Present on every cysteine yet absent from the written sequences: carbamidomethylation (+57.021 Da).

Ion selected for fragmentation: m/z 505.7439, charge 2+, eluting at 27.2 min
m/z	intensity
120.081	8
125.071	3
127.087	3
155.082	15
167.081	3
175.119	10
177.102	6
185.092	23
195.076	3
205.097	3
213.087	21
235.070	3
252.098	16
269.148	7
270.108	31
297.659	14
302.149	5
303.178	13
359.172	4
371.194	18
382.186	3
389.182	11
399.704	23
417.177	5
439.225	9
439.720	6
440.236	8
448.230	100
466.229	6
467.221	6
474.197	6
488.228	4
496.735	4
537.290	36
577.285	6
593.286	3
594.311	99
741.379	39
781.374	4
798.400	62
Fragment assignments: 120.081 (imm F); 127.087 (internal-PG-CO); 155.082 (internal-PG); 175.119 (y1+); 177.102 (internal-GF-CO); 185.092 (a2+); 195.076 (b2-H2O+); 205.097 (internal-GF); 213.087 (b2+); 252.098 (b3-H2O+); 269.148 (y4++); 270.108 (b3+); 297.659 (y5++); 302.149 (internal-PGF); 303.178 (y2+); 359.172 (internal-PGFG); 371.194 (y6++); 389.182 (a4+); 399.704 (y7++); 417.177 (b4+); 439.720 (y8-NH3++); 440.236 (y3+); 448.230 (y8++); 474.197 (b5+); 496.735 (precursor-H2O++); 537.290 (y4+); 577.285 (y5-NH3+); 593.286 (internal-PGFGPH); 594.311 (y5+); 741.379 (y6+); 781.374 (y7-NH3+); 798.400 (y7+)
Suggested sequence: DPGFGPHQR
Est. probability: 0.99
Mods: none
Molecular formula: C44H63N15O13
Calculated mass: 1009.4730 Da
Error: +0.3 ppm
Matched intensity: 94%
From protein: Disintegrin and metalloproteinase domain-containing protein 17 (ADAM17, P78536)
Position in protein: 23-31
Species: Homo sapiens

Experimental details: Organism of origin: Homo sapiens. The peptide ions were fragmented by HCD.